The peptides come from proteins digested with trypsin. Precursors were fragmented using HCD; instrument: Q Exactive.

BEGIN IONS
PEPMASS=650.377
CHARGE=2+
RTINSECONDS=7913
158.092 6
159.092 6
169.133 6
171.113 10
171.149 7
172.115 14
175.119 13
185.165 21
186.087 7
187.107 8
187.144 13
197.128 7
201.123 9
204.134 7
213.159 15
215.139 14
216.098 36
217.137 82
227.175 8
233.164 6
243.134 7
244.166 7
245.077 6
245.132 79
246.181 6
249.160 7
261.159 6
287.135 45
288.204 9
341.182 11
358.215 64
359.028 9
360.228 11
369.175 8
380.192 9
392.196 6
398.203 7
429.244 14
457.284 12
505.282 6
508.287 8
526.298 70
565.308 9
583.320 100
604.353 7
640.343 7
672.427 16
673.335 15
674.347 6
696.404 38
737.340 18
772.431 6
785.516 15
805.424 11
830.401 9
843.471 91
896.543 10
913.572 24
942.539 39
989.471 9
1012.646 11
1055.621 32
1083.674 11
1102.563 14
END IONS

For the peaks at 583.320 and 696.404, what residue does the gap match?
The observed gap, 113.084, agrees with the residue mass of leucine or isoleucine (L/I), 113.084.

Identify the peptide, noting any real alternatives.
MILVFLGPPGAGK
Estimated probability: 99%
Could also be: n/a

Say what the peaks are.
y_2 at 204.13 | y_5 at 429.24 | y_6 at 526.30 | y_7 at 583.32 | y_8 at 696.40 | y_9 at 843.47 | y_10 at 942.54 | y_11 at 1055.62 | b_2 at 245.13 | b_3 at 358.22 | b_4 at 457.28 | b_5 at 604.35 | y_2-NH3 at 187.11 | a_2 at 217.14 | int. LG at 171.11 | int. LV-CO at 185.17 | int. GAG at 186.09 | int. LV at 213.16 | int. IL at 227.18 | int. FL-CO at 233.16 | int. FL at 261.16 | int. LVF at 360.23 | int. PPGAG at 380.19